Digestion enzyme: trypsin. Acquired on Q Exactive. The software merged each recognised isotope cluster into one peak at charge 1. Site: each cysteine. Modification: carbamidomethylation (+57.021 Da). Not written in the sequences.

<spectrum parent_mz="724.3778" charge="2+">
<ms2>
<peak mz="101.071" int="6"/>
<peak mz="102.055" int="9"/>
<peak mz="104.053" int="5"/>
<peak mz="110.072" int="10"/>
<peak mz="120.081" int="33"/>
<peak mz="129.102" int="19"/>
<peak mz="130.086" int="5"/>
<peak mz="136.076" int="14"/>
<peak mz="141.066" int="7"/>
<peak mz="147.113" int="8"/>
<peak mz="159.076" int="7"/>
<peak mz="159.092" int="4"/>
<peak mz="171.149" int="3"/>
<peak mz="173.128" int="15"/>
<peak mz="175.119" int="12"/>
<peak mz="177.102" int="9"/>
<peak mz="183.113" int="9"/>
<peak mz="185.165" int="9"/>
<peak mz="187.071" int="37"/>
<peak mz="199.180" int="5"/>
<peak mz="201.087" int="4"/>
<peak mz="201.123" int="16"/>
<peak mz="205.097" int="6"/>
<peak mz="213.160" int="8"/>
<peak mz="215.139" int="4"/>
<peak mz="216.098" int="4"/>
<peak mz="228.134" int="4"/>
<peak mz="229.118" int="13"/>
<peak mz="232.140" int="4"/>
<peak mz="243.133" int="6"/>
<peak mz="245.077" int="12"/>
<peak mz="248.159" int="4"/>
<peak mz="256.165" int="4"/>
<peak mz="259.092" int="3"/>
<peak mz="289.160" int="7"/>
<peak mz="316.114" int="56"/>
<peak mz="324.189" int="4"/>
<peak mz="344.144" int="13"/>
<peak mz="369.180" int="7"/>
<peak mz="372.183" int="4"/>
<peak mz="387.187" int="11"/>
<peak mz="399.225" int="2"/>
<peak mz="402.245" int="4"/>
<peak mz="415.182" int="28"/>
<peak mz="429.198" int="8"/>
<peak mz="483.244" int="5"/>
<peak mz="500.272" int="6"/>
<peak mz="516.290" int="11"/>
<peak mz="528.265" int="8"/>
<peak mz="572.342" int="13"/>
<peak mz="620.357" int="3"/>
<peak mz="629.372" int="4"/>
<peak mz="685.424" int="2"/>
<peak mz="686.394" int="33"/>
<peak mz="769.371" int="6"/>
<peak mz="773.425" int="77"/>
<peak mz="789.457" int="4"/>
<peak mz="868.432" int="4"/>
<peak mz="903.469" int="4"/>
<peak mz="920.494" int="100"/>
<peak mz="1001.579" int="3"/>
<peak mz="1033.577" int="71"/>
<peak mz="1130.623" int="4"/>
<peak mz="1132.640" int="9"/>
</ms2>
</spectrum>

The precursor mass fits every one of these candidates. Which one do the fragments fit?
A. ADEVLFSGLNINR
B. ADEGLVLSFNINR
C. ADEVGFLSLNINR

Pick A, ADEVLFSGLNINR. b and y ion matches: 14 for A, 7 for B and 10 for C.

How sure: confident, 99%
What each peak is:
ion	m/z
imm. E	102.06
imm. F	120.08
a2	159.08
y1	175.12
VL-CO internal	185.17
b2	187.07
EV-CO internal	201.12
VL internal	213.16
LN internal	228.13
EV internal	229.12
DE internal	245.08
y2	289.16
b3	316.11
DEV internal	344.14
a4	387.19
y3	402.25
b4	415.18
a5	500.27
y4	516.29
b5	528.27
y5	629.37
y6	686.39
y7	773.43
y8-NH3	903.47
y8	920.49
y9	1033.58
y10	1132.64